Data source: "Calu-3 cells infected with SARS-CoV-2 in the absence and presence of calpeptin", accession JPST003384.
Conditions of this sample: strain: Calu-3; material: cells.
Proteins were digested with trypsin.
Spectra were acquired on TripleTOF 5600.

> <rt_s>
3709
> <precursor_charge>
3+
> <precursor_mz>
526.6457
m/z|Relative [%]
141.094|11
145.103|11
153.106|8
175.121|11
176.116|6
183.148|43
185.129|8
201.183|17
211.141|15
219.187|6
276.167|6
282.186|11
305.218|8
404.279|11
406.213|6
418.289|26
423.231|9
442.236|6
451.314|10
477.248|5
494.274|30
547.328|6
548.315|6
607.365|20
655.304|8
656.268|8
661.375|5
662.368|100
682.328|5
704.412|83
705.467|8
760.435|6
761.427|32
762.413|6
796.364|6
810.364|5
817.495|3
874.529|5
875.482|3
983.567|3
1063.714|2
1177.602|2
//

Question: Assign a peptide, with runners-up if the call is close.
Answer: (itraq8)-LEDVLPLAFTR (confidence 99%)

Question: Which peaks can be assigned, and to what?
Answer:
- 662.368: b3
- 704.412: y6
- 761.427: b4
- 494.274: y4
- 418.289: b1
- 607.365: y5
- 175.121: y1
- 423.231: y3
- 185.129: int. LA
- 276.167: y2
- 406.213: y3-NH3
- 477.248: y4-NH3
- 874.529: b5
- 817.495: y7

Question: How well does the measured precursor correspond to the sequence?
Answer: The theoretical value, m/z 526.6450, yields a relative error of +1.3 ppm.

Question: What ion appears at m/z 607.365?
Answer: You are looking at y5 at m/z 607.365, which corresponds to the last 5 residues (LAFTR), charge 1+.

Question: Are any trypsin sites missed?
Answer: None.

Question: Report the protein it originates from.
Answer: Heterochromatin protein 1-binding protein 3 (HP1BP3, Q5SSJ5), residues 259 to 269.